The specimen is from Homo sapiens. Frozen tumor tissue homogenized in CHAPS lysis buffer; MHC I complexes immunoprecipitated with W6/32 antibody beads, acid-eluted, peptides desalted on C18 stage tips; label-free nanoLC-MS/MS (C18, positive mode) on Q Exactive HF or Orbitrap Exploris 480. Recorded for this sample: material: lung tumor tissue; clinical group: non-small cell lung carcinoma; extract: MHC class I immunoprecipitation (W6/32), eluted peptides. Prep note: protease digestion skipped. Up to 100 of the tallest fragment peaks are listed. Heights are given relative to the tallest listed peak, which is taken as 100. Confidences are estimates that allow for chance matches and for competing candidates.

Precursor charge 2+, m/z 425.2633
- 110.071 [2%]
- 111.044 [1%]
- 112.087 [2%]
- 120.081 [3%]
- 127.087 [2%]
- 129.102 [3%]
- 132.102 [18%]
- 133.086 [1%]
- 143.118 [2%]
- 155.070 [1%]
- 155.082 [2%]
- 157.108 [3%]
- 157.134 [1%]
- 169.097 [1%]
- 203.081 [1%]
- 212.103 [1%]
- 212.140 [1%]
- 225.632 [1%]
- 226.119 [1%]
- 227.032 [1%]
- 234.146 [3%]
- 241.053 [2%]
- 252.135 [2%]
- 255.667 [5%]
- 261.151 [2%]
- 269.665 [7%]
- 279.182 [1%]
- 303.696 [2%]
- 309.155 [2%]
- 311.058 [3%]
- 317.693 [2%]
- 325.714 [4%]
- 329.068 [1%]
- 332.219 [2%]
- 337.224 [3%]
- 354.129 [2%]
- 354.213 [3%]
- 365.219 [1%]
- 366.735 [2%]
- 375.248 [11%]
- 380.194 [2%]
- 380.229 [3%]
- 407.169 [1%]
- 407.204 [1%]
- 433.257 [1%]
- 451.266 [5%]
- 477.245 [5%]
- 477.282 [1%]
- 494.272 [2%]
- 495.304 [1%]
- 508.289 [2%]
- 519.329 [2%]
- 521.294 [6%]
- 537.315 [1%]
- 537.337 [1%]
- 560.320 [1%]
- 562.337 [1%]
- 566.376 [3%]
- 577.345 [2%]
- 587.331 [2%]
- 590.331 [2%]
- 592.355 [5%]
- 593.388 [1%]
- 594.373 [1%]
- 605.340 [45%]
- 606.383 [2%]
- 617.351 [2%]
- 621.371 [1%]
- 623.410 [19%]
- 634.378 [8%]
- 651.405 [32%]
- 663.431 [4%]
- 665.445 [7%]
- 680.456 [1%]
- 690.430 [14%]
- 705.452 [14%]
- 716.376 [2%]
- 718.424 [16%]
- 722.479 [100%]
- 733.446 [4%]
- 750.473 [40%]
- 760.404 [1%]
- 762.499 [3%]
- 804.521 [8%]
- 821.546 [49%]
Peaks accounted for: [(132.10, "y1"), (169.10, "b4-NH3^2+"), (279.18, "b3-H2O"), (354.21, "b4"), (433.26, "b5-H2O"), (451.27, "b5"), (577.35, "a7"), (587.33, "b7-H2O"), (605.34, "b7"), (690.43, "a8"), (718.42, "b8")]
Potential peptides: {"KPAGPPGIL": "98%"}
Modified residues: none
Theoretical neutral mass: 848.5120 Da
Share of listed intensity explained: 20%
Backbone bonds with an ion: 4 of 8
Source protein: Myosin-9 (MYH9, P35579)
Residues: 517-525
Measured neutral mass: 848.512 Da
Residues whose order the peaks leave open: K1-G4, P6-G7